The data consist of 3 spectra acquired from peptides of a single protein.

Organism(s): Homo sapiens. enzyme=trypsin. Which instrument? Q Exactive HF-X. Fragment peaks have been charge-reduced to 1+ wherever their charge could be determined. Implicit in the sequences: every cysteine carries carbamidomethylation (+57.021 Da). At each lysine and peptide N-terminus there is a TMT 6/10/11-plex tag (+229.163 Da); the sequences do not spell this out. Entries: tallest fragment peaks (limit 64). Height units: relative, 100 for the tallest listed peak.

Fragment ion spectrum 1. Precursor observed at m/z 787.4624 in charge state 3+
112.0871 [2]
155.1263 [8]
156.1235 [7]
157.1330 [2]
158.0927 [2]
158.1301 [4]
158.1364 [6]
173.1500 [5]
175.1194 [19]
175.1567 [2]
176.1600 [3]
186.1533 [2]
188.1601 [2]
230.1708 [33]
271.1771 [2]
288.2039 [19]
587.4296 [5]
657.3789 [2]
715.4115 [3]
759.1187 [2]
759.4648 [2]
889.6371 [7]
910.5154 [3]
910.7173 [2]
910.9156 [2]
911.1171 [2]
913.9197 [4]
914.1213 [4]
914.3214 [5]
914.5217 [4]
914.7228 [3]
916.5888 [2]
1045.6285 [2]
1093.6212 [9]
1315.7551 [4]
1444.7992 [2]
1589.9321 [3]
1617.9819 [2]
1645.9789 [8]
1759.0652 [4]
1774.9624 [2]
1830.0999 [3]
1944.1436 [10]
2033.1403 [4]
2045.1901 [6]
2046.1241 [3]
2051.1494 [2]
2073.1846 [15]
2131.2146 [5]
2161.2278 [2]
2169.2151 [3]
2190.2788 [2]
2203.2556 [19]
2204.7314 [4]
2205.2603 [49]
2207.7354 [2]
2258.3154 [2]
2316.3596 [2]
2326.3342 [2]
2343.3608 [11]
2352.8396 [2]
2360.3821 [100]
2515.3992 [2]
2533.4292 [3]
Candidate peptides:
1) KVTEENKELANELR, high
Peak annotations:
p+	2360.3821
cleaved tag	230.1708
y2+	288.2039
y1+	175.1194
b12+	2073.1846
b11+	1944.1436
b8+	1645.9789
a12+	2045.1901
b1+	587.4296
b9+	1759.0652
y9+	1315.7551
y6+	715.4115
b10+	1830.0999
b4+	916.5888
y1-NH3+	158.0927
y10+	1444.7992
immonium R-NH3	112.0871
y2-NH3+	271.1771
b5+	1045.6285
a8+	1617.9819

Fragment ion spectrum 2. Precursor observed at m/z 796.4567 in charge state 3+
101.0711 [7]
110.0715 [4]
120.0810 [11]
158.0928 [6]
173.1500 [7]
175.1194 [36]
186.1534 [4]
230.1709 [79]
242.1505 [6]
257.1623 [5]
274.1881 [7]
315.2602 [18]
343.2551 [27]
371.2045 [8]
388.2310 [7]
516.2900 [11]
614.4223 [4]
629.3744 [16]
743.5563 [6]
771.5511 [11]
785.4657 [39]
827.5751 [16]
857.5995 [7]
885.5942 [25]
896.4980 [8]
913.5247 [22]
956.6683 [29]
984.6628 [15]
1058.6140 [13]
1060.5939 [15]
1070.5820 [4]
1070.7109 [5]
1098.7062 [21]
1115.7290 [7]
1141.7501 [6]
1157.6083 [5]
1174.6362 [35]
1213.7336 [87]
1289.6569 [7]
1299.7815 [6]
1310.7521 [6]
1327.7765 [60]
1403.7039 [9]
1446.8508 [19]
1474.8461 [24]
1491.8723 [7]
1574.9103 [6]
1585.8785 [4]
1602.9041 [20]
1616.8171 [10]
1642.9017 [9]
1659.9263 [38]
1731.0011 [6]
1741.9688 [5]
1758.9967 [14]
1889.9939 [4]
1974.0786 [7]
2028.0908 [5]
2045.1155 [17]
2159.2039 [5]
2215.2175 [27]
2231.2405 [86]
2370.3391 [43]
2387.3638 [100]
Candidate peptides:
1) IAKGGVNDNFQGVLQNVR, high
Peak annotations:
p+	2387.3638
b8+	1213.7336
cleaved tag	230.1709
b9+	1327.7765
y7+	785.4657
b12+	1659.9263
y1+	175.1194
y10+	1174.6362
a6+	956.6683
b1+	343.2551
b5+	885.5942
b10+	1474.8461
y8+	913.5247
b7+	1098.7062
b11+	1602.9041
a10+	1446.8508
a1+	315.2602
y17+	2045.1155
y5+	629.3744
y9+	1060.5939
b6+	984.6628
b13+	1758.9967
immonium F	120.0810
b3+	771.5511
y4+	516.2900
y15+	1616.8171
y12+	1403.7039
b12-NH3+	1642.9017
y3-NH3+	371.2045
y8-NH3+	896.4980
y3+	388.2310
y11+	1289.6569
immonium Q	101.0711
y16+	1974.0786
a5+	857.5995
y2+	274.1881
y1-NH3+	158.0928
a13+	1731.0011
internal LQ	242.1505
a9+	1299.7815
a3+	743.5563
a11+	1574.9103
b9-NH3+	1310.7521
b13-NH3+	1741.9688
y2-NH3+	257.1623
y17-NH3+	2028.0908
a7+	1070.7109
y10-NH3+	1157.6083
b11-NH3+	1585.8785

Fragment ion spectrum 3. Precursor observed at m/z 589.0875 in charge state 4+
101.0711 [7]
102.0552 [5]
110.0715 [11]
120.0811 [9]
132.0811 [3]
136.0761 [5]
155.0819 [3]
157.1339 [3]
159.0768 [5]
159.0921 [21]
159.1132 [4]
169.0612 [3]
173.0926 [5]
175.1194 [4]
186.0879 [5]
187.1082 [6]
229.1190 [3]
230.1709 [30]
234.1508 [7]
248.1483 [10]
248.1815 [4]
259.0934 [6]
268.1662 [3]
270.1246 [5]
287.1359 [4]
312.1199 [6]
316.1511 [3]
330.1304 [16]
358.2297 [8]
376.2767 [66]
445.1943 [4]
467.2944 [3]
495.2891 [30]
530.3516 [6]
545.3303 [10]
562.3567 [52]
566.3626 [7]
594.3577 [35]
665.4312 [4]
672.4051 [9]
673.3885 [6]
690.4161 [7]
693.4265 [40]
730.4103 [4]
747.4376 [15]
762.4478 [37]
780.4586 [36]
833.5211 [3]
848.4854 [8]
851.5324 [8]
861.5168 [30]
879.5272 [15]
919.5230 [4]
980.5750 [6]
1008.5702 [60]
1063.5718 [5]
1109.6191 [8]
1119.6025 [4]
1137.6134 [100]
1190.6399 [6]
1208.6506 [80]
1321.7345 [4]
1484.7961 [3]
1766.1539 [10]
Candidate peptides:
1) QHVVSVEEALLATGQWK, high
Peak annotations:
b8+	1137.6134
b9+	1208.6506
y1+	376.2767
b7+	1008.5702
y2+	562.3567
b4+	693.4265
b5-H2O+	762.4478
b5+	780.4586
b3+	594.3577
cleaved tag	230.1709
b6-H2O+	861.5168
b2+	495.2891
immonium W	159.0921
internal EEA	330.1304
b6+	879.5272
y4+	747.4376
immonium H	110.0715
y2-NH3+	545.3303
b2++	248.1483
y3-H2O+	672.4051
a6+	851.5324
b1+	358.2297
a8+	1109.6191
y5+	848.4854
y3+	690.4161
immonium Q	101.0711
a3+	566.3626
y10++	673.3885
b9-H2O+	1190.6399
internal EE	259.0934
internal VS	187.1082
internal EEA-H2O	312.1199
a7+	980.5750
internal AT	173.0926
internal TG	159.0768
internal GQ	186.0879
immonium E	102.0552
b10+	1321.7345
internal VS-CO	159.1132
internal SVEE	445.1943
y6+	919.5230
y4-NH3+	730.4103
a4+	665.4312
b8-H2O+	1119.6025
internal TGQ	287.1359
internal VE	229.1190
internal SVE	316.1511
a2+	467.2944
internal AT-H2O	155.0819

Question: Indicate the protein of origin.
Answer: Thrombospondin-1 (THBS1, P07996).

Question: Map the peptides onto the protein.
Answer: QHVVSVEEALLATGQWK (138-154), IAKGGVNDNFQGVLQNVR (199-216), KVTEENKELANELR (300-313).

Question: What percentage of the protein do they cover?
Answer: 4% coverage, from 49 of 1170 residues.